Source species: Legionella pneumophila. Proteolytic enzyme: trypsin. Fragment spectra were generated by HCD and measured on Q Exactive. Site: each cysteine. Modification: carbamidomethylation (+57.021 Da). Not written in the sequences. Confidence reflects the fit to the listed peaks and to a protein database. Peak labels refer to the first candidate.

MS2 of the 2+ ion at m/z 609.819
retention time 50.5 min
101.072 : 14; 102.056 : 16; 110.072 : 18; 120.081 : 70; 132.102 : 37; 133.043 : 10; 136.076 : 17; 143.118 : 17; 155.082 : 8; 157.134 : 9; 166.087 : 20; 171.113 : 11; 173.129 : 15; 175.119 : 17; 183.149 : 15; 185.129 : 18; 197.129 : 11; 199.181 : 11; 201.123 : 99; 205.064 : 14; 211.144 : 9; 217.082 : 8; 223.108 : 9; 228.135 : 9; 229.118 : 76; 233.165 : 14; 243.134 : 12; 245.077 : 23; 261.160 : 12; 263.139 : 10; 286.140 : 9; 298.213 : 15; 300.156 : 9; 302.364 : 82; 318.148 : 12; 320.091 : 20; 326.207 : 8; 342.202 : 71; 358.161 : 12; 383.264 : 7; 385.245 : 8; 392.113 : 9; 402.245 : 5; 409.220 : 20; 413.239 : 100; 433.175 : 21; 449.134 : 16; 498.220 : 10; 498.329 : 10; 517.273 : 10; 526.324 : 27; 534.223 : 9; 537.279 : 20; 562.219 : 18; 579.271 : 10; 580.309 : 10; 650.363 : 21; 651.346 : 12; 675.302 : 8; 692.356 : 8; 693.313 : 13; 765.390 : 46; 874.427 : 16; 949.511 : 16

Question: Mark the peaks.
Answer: 132.102 = y1 +L | 693.313 = y6 | 229.118 = b2 +DI | 342.202 = b3 +I | 413.239 = b4 +A | 526.324 = b5 +I | 243.134 = y2-H2O | 358.161 = y3-H2O | 562.219 = y5-H2O | 675.302 = y6-H2O | 201.123 = a2 | 385.245 = a4 | 498.329 = a5 | 298.213 = internal IIA | 318.148 = internal LGM[Oxidation] | 320.091 = internal GM[Oxidation]D | 392.113 = internal M[Oxidation]DE | 433.175 = internal LGM[Oxidation]D | 449.134 = internal GM[Oxidation]DE | 102.056 = imm E

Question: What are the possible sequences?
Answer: DIIAILGM[Oxidation]DEL, very high